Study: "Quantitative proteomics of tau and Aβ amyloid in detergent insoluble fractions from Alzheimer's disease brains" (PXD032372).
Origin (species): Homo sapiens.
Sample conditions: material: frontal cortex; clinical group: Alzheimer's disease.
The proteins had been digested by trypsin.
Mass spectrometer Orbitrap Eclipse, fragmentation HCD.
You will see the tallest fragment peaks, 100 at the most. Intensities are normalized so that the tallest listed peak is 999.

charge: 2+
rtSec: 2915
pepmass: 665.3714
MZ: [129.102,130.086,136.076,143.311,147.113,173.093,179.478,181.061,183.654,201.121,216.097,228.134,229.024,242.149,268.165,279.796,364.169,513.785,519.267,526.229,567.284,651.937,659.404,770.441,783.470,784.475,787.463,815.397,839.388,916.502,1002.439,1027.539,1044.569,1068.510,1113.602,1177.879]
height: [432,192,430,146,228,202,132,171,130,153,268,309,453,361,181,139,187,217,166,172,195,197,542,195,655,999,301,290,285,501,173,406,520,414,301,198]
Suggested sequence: ATIQEQGTLQIK - 0.99
Mods: none | Calculated monoisotopic mass: 1328.7300 Da | Share of listed intensity explained: 36% | Cleavages seen: 6 of 11 | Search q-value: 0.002 | From protein: Roundabout homolog 2 (ROBO2, Q9HCK4) | Protein positions: 465-476 | Taxon: Homo sapiens | Measured neutral mass: 1328.728 Da | Residues the ladder does not order: A1-T2, G7-I11
Fragment assignments:
- y1, 147.113
- y6, 659.404
- y7, 787.463
- y8, 916.502
- y9, 1044.569
- b2, 173.093
- y1-H2O, 129.102
- y1-NH3, 130.086
- y7-NH3, 770.441
- y9-NH3, 1027.539
- y9-H2O²⁺, 513.785
- b3-H2O, 268.165